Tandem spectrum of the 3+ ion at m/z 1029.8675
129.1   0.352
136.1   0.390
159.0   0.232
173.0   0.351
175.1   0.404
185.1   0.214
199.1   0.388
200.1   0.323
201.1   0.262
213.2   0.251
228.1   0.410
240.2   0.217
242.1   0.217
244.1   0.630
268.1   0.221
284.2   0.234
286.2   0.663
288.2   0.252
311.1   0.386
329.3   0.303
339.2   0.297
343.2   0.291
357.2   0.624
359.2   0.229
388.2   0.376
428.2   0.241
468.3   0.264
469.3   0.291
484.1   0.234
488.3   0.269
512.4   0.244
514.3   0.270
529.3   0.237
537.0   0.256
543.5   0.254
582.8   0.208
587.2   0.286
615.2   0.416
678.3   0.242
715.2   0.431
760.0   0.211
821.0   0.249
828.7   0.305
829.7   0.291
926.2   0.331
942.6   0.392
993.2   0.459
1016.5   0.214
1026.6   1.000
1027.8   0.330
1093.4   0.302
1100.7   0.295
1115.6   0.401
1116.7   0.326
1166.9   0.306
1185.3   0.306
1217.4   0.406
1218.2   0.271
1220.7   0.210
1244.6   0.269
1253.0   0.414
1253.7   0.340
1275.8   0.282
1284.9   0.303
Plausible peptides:
  LDGAVQATM[Oxidation]TVTVEIDGSEKPAAVAESIIR [99%]
Modifications: oxidation on M9; Chemical formula: C131H223N35O48S; Theoretical neutral mass: 3086.5805 Da; Cleavages seen: 14 of 29; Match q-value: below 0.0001; Protein match: MaoC-like dehydratase (MSMEI_2149, I7G7I0); Precursor neutral mass: 3086.581 Da; Order taken from the database: L1-G3, V5-Q6, T10-V11, V13-E14, I15-K20, P21-A22, A23-E26, S27-I28
Peak annotations: 175.1 [y1] | 268.1 [b3-H2O] | 286.2 [b3] | 288.2 [y2] | 339.2 [b4-H2O] | 357.2 [b4] | 428.2 [a5] | 488.3 [y4] | 828.7 [y16++] | 942.6 [y18++] | 993.2 [y19++] | 1026.6 [y10] | 1027.8 [y10 iso1] | 1093.4 [y21++] | 1115.6 [b22++] | 1166.9 [y22++] | 1217.4 [y23++] | 1253.0 [y24++]

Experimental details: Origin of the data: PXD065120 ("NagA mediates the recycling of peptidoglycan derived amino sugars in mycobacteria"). The material is from Mycolicibacterium smegmatis. Enzymatic digestion was performed using trypsin. Data acquired on Orbitrap Fusion. Fragment masses are of low resolution, good to about 0.5 m/z.